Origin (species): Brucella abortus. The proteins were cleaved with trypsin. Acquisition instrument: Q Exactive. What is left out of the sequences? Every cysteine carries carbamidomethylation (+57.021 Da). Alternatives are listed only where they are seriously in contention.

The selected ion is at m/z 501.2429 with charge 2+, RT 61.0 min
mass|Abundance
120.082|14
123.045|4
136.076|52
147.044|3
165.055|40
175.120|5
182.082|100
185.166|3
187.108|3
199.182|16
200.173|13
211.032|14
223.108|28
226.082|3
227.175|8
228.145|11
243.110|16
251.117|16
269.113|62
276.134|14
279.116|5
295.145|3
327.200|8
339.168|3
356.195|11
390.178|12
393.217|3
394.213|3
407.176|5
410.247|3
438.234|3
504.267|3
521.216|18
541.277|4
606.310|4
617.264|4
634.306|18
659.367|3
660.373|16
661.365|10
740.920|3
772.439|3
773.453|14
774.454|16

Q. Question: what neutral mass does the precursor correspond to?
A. Computed: 1000.471 Da. Method: (m/z − 1.00728) × 2.

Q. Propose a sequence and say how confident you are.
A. MFQNLVSY (secure)

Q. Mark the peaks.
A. 182.082 y1; 269.113 y2; 279.116 b2; 407.176 b3; 521.216 b4; 634.306 b5; 606.310 a5; 187.108 int. VS; 243.110 int. QN; 276.134 int. FQ; 327.200 int. NLV; 356.195 int. QNL; 390.178 int. FQN; 120.082 F immonium; 136.076 Y immonium